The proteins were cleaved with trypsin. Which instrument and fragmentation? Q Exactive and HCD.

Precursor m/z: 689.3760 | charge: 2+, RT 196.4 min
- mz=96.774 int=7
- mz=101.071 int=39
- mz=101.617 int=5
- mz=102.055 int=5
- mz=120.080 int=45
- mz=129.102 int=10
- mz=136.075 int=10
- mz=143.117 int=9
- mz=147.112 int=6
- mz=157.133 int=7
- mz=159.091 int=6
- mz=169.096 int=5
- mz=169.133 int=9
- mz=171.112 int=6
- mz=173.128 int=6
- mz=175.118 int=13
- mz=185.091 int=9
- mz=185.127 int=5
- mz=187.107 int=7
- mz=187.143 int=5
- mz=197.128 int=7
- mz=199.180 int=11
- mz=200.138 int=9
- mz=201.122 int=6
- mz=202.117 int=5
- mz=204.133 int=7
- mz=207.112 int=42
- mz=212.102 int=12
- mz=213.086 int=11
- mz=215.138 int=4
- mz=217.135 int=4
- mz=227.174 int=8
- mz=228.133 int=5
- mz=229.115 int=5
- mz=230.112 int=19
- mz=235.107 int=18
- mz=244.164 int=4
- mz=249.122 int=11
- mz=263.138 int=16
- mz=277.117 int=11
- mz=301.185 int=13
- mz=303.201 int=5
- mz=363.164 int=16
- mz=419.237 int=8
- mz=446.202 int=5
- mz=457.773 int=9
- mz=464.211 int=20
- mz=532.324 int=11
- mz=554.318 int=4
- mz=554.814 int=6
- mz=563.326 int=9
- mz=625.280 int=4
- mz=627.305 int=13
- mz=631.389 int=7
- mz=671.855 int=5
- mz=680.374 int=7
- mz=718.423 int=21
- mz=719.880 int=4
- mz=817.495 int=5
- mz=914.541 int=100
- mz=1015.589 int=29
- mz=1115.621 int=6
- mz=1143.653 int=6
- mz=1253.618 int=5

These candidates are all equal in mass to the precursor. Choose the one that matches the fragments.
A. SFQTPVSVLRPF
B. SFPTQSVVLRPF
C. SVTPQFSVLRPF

SFQTPVSVLRPF, labeled A.

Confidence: high, 99%
Fragment matches: 101.071 = imm. Q, 120.080 = imm. F, 169.096 = int. VS-H2O, 169.133 = int. PV-CO, 187.107 = int. VS, 197.128 = int. PV, 202.117 = int. QT-CO, 207.112 = a2, 212.102 = int. QT-H2O, 230.112 = int. QT, 235.107 = b2, 263.138 = y2, 363.164 = b3, 419.237 = y3, 446.202 = b4-H2O, 457.773 = y8 2+, 464.211 = b4, 532.324 = y4, 563.326 = y10-H2O 2+, 631.389 = y5, 680.374 = prec-H2O 2+, 718.423 = y6, 817.495 = y7, 914.541 = y8, 1015.589 = y9, 1115.621 = b10, 1143.653 = y10